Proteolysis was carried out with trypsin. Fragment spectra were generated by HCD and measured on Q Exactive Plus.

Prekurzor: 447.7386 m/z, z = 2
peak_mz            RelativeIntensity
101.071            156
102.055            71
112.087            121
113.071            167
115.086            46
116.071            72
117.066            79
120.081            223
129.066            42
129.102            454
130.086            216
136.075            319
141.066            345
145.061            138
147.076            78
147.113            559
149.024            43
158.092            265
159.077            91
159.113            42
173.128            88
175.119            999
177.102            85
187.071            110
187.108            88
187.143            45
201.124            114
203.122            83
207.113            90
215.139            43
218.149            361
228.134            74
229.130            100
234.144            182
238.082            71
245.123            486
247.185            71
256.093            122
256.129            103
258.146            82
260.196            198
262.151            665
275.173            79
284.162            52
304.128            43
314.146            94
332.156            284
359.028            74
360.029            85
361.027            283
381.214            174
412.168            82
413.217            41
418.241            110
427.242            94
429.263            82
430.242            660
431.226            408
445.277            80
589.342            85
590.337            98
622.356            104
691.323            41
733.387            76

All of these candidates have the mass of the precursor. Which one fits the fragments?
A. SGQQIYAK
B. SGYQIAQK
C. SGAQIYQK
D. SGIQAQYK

A

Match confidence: near certain, 99%
Fragment annotation:
147.11 → y(1)
218.15 → y(2)
381.21 → y(3)
622.36 → y(5)
145.06 → b(2)
129.10 → y(1)-H2O
130.09 → y(1)-NH3
201.12 → y(2)-NH3
733.39 → y(6)-NH3
256.09 → b(3)-NH3
117.07 → a(2)
245.12 → a(3)
314.15 → internal-GQQ
101.07 → Imm-Q
136.08 → Imm-Y